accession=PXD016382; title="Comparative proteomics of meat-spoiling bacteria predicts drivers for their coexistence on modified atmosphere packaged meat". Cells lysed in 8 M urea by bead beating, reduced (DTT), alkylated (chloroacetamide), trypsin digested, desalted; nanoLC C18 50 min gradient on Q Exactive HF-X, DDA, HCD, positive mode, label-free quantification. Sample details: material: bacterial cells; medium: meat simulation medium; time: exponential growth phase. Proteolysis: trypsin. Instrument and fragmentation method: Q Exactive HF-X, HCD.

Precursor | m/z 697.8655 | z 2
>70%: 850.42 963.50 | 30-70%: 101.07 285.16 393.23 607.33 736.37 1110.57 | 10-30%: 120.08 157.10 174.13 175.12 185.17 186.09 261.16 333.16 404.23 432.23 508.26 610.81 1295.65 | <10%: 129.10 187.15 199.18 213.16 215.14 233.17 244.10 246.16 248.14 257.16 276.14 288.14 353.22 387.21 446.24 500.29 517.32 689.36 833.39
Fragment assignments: 175.12 (y1), 246.16 (y2), 393.23 (y3), 508.26 (y4), 607.33 (y5), 736.37 (y6), 850.42 (y7), 963.50 (y8), 1110.57 (y9), 1295.65 (y11), 157.10 (b2), 285.16 (b3), 432.23 (b4), 833.39 (y7-NH3), 610.81 (y10-H2O^2+), 129.10 (a2), 257.16 (a3), 404.23 (a4), 186.09 (internal-GQ), 233.17 (internal-FL-CO), 244.10 (internal-NE), 248.14 (internal-QF-CO), 261.16 (internal-FL), 276.14 (internal-QF), 333.16 (internal-GQF), 446.24 (internal-GQFL), 101.07 (Imm-Q), 120.08 (Imm-F)
Possible peptides:
1) VGQFLNEVDFAR (99%)
Mods: none | Error: +12.5 ppm | Backbone bonds with an ion: 11 of 11 | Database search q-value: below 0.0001 | Protein: Histidine phosphatase family protein (KII88_07445, A0AB35G0U8) | Location: 40-51 | Protein's organism: Leuconostoc gelidum | Observed mass: 1393.716 Da